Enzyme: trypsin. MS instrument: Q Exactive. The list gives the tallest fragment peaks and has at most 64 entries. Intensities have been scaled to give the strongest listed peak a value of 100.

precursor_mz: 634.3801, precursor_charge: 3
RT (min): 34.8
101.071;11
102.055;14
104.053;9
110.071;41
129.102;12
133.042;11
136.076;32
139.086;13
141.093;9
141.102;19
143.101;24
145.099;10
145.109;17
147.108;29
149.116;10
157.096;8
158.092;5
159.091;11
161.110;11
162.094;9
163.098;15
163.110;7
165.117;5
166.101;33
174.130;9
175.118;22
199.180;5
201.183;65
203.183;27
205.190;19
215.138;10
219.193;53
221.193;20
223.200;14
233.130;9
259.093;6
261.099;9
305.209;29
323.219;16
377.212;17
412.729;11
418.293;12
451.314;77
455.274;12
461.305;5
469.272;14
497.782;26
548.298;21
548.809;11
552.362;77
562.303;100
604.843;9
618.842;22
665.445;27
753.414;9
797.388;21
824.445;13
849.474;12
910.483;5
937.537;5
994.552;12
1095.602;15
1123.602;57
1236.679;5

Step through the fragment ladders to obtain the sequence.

The precursor ion (m/z 634.3801, charge 3+) has a neutral mass of 1900.118 Da.

From the C-terminus, the y series, with water plus one proton (19.018) as its origin:
y1 451.314: +432.296 = K(+304.21)
y2 552.362: +101.048 = T
y3 665.445: +113.083 = L/I
MH+ exceeds the last y ion by 1235.68, corresponding to residues not identified by this step

b ladder as read from the N-terminus, with a proton (1.007) as the base:
b1 461.305: +460.298 = R with the terminal +304.21
b3 753.414: +292.109 = tentatively E + Y, order unknown
b4 824.445: +71.031 = A
b5 937.537: +113.092 = L/I
b6 994.552: +57.015 = G
b7 1123.602: +129.050 = E
b8 1236.679: +113.077 = L/I
From the final b ion to the whole peptide (MH+ minus water): 646.44 = residues not identified by this step

Result: [iTRAQ8plex]-R<292.109>ALGELLTK[iTRAQ8plex], incomplete where a mass is shown. Read L as L or I.

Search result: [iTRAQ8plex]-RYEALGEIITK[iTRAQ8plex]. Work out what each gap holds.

YE weighs 292.106, for the gap of 292.109.
Calculated mass 1900.124 Da; observed 1900.118 Da.

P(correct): 99%
Assigned peaks: 102.055 = immonium E | 136.076 = immonium Y | 305.209 = cleaved tag | 377.212 = b3 2+ | 412.729 = b4 2+ | 451.314 = y1 | 461.305 = b1 | 469.272 = b5 2+ | 497.782 = b6 2+ | 552.362 = y2 | 562.303 = b7 2+ | 618.842 = b8 2+ | 665.445 = y3 | 753.414 = b3 | 824.445 = b4 | 937.537 = b5 | 994.552 = b6 | 1095.602 = a7 | 1123.602 = b7 | 1236.679 = b8